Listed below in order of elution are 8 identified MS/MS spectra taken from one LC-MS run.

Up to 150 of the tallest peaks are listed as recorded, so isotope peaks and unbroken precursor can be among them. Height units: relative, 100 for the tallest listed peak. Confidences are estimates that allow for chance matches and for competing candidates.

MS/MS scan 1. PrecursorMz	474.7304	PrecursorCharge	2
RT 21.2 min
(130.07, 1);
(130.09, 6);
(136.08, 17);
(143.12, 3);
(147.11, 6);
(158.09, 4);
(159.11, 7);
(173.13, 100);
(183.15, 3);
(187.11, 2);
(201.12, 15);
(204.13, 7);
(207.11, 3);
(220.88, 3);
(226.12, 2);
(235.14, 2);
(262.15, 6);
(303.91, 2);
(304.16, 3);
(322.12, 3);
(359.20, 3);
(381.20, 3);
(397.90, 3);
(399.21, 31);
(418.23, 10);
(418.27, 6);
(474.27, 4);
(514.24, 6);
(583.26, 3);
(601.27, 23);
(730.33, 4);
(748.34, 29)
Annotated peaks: 262.15 = y2 +SR | 399.21 = y3 +H | 514.24 = y4 +D | 601.27 = y5 +S | 748.34 = y6 +F | 201.12 = b2 +SL | 158.09 = y1-NH3 | 381.20 = y3-H2O | 583.26 = y5-H2O | 730.33 = y6-H2O | 173.13 = a2
Proposed peptide: SLFSDHSR (confident)
Theoretical neutral mass: 947.4461 Da; Error: +0.2 ppm

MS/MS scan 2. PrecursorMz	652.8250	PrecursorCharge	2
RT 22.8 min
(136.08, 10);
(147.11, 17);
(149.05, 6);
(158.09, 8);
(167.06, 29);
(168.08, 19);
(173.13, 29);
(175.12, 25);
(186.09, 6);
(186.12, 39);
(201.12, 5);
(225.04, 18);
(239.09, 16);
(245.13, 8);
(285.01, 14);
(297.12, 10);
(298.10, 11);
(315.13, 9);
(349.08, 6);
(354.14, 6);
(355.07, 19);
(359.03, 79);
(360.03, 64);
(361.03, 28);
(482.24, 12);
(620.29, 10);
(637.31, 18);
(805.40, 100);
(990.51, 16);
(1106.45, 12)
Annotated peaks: 175.12 = y1 +R | 637.31 = y5 | 805.40 = y7 +PA | 990.51 = y9 +GK | 186.09 = b2 +QG | 315.13 = b3 +E | 620.29 = y5-NH3 | 168.08 = b2-H2O | 297.12 = b3-H2O | 298.10 = b3-NH3 | 354.14 = b4-H2O | 482.24 = b5-H2O | 158.09 = a2 | 186.12 = int(GK) | 245.13 = int(PF)
Proposed peptide: QGEGKPAPFMSR (probable)
Theoretical neutral mass: 1303.6343 Da; Error: +0.9 ppm

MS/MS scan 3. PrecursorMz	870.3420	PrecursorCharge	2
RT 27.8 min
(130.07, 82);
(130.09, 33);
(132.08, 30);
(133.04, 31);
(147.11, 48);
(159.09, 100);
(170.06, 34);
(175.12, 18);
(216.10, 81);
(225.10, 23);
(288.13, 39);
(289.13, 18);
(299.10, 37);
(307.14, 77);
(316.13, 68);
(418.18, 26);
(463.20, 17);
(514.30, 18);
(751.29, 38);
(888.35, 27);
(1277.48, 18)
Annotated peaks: 147.11 = y1 +K | 307.14 = y2 +C(cam) | 751.29 = y6 | 888.35 = y7 +H | 1277.48 = y10 +TC(cam)Q | 316.13 = b2 +WE | 463.20 = b3 +F | 130.09 = y1-NH3 | 289.13 = y2-H2O | 418.18 = y3-H2O | 288.13 = a2 | 133.04 = imm(C(cam)) | 159.09 = imm(W)
Proposed peptide: WEFTC(cam)QHGEEEC(cam)K (confident)
Theoretical neutral mass: 1738.6716 Da; Error: -1.2 ppm

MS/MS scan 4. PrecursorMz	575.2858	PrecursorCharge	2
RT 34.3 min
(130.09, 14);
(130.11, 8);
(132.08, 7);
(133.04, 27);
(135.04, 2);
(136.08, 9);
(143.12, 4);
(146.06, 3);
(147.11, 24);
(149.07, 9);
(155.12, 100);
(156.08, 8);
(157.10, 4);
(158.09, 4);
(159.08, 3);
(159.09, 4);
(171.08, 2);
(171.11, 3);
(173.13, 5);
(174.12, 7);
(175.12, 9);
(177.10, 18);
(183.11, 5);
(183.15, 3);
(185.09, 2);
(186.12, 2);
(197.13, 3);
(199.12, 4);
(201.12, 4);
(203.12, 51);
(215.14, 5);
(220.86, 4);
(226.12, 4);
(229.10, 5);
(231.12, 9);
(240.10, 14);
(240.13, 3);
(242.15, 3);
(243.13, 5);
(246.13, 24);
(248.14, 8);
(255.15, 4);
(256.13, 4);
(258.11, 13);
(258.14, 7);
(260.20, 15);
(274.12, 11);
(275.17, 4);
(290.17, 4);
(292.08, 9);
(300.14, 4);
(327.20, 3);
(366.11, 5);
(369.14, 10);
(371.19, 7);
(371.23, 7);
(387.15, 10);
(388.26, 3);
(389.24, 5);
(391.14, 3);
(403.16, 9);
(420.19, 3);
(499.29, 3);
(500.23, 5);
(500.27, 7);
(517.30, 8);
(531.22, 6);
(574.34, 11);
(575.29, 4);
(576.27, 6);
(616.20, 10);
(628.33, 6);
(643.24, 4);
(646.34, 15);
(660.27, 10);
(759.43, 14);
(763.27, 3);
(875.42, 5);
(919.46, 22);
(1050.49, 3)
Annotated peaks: 147.11 = y1 +K | 260.20 = y2 +I | 389.24 = y3 +E | 517.30 = y4 +Q | 646.34 = y5 +E | 759.43 = y6 +I | 919.46 = y7 +C(cam) | 1050.49 = y8 +M | 231.12 = b2 +VM | 391.14 = b3 +C(cam) | 130.09 = y1-NH3 | 371.23 = y3-H2O | 499.29 = y4-H2O | 500.27 = y4-NH3 | 628.33 = y5-H2O | 203.12 = a2 | 369.14 = int(EQE-H2O) | 371.19 = int(IEQ) | 387.15 = int(EQE) | 403.16 = int(C(cam)IE) | 500.23 = int(IEQE) | 531.22 = int(C(cam)IEQ) | 133.04 = imm(C(cam))
Proposed peptide: VMC(cam)IEQEIK (confident)
Theoretical neutral mass: 1148.5570 Da; Error: +0.1 ppm

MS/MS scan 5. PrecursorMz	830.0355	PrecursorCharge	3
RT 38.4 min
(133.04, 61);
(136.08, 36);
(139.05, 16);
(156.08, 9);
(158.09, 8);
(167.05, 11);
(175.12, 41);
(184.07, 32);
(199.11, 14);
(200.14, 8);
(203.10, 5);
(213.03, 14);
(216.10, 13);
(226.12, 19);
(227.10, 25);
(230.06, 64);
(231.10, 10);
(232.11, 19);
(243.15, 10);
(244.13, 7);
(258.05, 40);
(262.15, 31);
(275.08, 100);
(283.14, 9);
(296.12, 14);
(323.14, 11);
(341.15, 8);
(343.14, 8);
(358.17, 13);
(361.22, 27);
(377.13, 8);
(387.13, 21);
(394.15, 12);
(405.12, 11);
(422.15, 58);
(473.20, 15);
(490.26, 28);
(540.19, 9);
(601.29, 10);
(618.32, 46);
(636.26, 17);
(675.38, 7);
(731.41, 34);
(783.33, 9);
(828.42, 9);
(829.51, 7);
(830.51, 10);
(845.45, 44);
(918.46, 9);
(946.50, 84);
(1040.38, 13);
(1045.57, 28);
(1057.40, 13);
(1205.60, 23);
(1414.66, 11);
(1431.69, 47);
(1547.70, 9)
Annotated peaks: 175.12 = y1 +R | 262.15 = y2 +S | 361.22 = y3 +V | 490.26 = y4 +E | 618.32 = y5 +Q | 731.41 = y6 +L | 845.45 = y7 +N | 946.50 = y8 +T | 1045.57 = y9 +V | 1205.60 = y10 +C(cam) | 1431.69 = y12 +PE | 275.08 = b2 +C(cam)N | 422.15 = b3 +F | 1057.40 = b8 | 158.09 = y1-NH3 | 601.29 = y5-NH3 | 828.42 = y7-NH3 | 1414.66 = y12-NH3 | 258.05 = b2-NH3 | 405.12 = b3-NH3 | 1040.38 = b8-NH3 | 133.04 = a1 | 394.15 = a3 | 199.11 = int(PE-CO) | 216.10 = int(TN) | 227.10 = int(PE) | 243.15 = int(NK) | 244.13 = int(KD) | 358.17 = int(DNK) | 387.13 = int(PEC(cam)) | 473.20 = int(DNKD) | 136.08 = imm(Y)
Proposed peptide: C(cam)NFYDNKDPEC(cam)VTNLQEVSR (confident)
Theoretical neutral mass: 2487.0795 Da; Error: +2.1 ppm

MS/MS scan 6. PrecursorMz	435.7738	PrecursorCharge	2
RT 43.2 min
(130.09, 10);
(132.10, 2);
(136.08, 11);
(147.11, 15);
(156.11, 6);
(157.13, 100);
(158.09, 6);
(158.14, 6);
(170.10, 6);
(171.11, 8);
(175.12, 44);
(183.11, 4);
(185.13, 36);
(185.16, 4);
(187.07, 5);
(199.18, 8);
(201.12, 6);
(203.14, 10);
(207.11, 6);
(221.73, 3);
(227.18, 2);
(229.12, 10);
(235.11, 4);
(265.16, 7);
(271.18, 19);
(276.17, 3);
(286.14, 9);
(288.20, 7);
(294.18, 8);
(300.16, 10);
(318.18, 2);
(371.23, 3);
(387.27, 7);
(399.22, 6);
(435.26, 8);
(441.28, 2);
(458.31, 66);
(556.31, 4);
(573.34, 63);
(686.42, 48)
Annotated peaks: 175.12 = y1 +R | 288.20 = y2 +I | 387.27 = y3 +V | 458.31 = y4 +A | 573.34 = y5 +D | 686.42 = y6 +I | 185.13 = b2 +AL | 158.09 = y1-NH3 | 271.18 = y2-NH3 | 441.28 = y4-NH3 | 556.31 = y5-NH3 | 157.13 = a2 | 171.11 = int(AV) | 187.07 = int(DA) | 199.18 = int(LI-CO) | 201.12 = int(ID-CO) | 227.18 = int(LI) | 229.12 = int(ID) | 286.14 = int(DAV) | 300.16 = int(IDA) | 399.22 = int(IDAV) | 158.14 = a2 isotope
Proposed peptide: ALIDAVIR (confident)
Theoretical neutral mass: 869.5335 Da; Error: -0.5 ppm

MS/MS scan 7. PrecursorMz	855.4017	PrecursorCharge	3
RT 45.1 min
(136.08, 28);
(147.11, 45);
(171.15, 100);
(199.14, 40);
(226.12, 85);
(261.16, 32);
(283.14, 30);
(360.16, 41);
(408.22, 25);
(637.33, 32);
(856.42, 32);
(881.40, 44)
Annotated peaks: 147.11 = y1 +K | 261.16 = y2 +N | 408.22 = y3 +F | 637.33 = y5 +TQ | 881.40 = y7 +DE | 199.14 = b2 +VV | 171.15 = a2 | 226.12 = int(PQ) | 283.14 = int(QGP) | 360.16 = int(PFD)
Proposed peptide: VVGNPFDSQTEQGPQVDETQFNK (probable)
Theoretical neutral mass: 2563.1827 Da; Error: +0.2 ppm

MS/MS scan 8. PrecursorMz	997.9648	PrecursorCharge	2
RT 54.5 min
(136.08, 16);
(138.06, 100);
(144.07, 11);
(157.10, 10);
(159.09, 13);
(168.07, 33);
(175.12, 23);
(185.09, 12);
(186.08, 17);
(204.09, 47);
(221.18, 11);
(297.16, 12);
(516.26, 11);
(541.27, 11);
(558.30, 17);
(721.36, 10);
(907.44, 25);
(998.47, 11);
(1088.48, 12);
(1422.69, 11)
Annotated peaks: 175.12 = y1 +R | 558.30 = y5 | 721.36 = y6 +Y | 907.44 = y7 +W | 1422.69 = y11 | 185.09 = b2 +SP | 1088.48 = b9 | 541.27 = y5-NH3 | 157.10 = a2 | 297.16 = int(PAQ) | 516.26 = int(DPFR) | 136.08 = imm(Y) | 159.09 = imm(W)
Proposed peptide: SPSWDPFRDWYPAQSR (probable)
Theoretical neutral mass: 1993.9071 Da; Error: +4.0 ppm

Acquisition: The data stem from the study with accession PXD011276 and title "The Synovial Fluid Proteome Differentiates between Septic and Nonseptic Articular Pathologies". Species sampled: Equus caballus. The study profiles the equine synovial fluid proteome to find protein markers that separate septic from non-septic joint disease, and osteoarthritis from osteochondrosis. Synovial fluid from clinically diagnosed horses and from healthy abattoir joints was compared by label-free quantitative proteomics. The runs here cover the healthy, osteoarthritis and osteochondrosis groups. The sample: material: synovial fluid; health: healthy; collection: post mortem, abattoir; extract: ProteoMiner low-abundance protein enrichment, on-bead tryptic digest. The digestion used trypsin. Data acquired on Q Exactive.